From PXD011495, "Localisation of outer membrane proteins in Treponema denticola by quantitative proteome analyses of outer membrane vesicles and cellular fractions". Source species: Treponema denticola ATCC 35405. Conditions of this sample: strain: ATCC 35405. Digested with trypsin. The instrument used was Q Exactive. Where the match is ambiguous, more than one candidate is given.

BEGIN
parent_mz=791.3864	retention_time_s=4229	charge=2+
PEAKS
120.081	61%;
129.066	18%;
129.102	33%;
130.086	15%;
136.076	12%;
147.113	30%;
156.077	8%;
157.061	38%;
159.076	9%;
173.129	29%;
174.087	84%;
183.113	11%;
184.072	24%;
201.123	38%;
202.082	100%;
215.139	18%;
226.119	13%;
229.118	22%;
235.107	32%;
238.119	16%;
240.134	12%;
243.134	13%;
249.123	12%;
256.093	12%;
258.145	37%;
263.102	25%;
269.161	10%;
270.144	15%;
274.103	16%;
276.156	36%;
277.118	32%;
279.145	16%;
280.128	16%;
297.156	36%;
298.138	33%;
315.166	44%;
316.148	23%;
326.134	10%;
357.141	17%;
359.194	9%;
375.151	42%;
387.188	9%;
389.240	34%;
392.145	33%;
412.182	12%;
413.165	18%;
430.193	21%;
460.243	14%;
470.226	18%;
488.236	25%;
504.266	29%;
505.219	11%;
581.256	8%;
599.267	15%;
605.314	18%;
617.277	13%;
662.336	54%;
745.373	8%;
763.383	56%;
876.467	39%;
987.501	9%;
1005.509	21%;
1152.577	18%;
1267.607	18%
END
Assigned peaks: 147.11 [y1 +K], 276.16 [y2 +E], 389.24 [y3 +I], 504.27 [y4 +D], 605.31 [y5 +T], 662.34 [y6 +G], 763.38 [y7 +T], 876.47 [y8 +L], 1005.51 [y9 +E], 1152.58 [y10 +F], 1267.61 [y11 +D], 202.08 [b2 +NS], 315.17 [b3 +L], 430.19 [b4 +D], 129.10 [y1-H2O], 130.09 [y1-NH3], 258.15 [y2-H2O], 745.37 [y7-H2O], 987.50 [y9-H2O], 184.07 [b2-H2O], 297.16 [b3-H2O], 298.14 [b3-NH3], 412.18 [b4-H2O], 413.17 [b4-NH3], 174.09 [a2], 159.08 [int(TG)], 173.13 [int(SL-CO)], 183.11 [int(SL-H2O)], 201.12 [int(SL)], 215.14 [int(LT)], 229.12 [int(LD)], 235.11 [int(DF-CO)], 243.13 [int(EL)], 249.12 [int(FE-CO)], 256.09 [int(GTD-H2O)], 263.10 [int(DF)], 274.10 [int(GTD)], 277.12 [int(FE)], 316.15 [int(SLD)], 375.15 [int(TGTD)], 387.19 [int(GTDI)], 392.15 [int(DFE)], 120.08 [immonium F]
Peptide call: NSLDFELTGTDIEK
Posterior probability: 99%
PTMs: none | Theoretical neutral mass: 1580.7570 Da | Explained intensity: 80% | Bond coverage: 12 of 13 | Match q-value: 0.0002 | Species: Treponema denticola | Neutral mass: 1580.758 Da